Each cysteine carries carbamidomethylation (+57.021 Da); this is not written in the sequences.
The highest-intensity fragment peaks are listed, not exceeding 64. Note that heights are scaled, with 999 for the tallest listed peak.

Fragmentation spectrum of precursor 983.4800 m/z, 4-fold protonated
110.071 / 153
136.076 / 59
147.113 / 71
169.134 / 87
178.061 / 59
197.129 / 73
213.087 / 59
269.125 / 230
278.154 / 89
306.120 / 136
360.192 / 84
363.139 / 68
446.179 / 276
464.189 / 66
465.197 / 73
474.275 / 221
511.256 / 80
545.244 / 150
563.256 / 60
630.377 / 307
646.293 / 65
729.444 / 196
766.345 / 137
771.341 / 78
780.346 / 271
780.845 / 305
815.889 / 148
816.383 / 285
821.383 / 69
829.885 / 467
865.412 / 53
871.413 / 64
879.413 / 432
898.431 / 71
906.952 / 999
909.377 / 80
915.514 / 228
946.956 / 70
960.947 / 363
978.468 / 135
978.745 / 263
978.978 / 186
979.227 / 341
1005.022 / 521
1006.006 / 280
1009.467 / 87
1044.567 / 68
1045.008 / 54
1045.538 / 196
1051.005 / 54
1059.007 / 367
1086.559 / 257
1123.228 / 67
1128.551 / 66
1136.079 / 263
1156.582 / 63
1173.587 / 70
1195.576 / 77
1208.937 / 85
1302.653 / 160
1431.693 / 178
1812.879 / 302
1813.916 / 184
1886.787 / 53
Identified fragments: 110.071 [Imm-H]; 136.076 [Imm-Y]; 147.113 [y1]; 169.134 [internal-PV-28]; 197.129 [internal-PV]; 269.125 [internal-PGN]; 278.154 [y2]; 360.192 [y3-17]; 474.275 [y4]; 630.377 [y5]; 729.444 [y6]; 871.413 [b16-18^2]; 898.431 [y15-17^2]; 906.952 [y15^2]; 978.978 [p-18^4]; 979.227 [p-17^4]; 1005.022 [y17^2]; 1044.567 [y8]; 1051.005 [b19-18^2]; 1136.079 [y19^2]; 1156.582 [y9-17]; 1302.653 [y10]; 1431.693 [y11]
Top hit: [Acetyl]-HQGTVTEDKNNASHVVYPVPGNLEEEEWVRPVMK
Assignment confidence: highly likely, 90%
Modifications: acetylation on the N-terminus
Matched intensity: 41%
Bonds covered: 11 of 33
Species: Homo sapiens
Observed mass: 3929.891 Da
Residues the ladder does not order: H1-V15, V16-Y17, P18-V19, P20-L23, E27-W28, P31-V32

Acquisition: The biological source of the sample is Homo sapiens. The proteins had been digested by trypsin. The fragmentation method was HCD.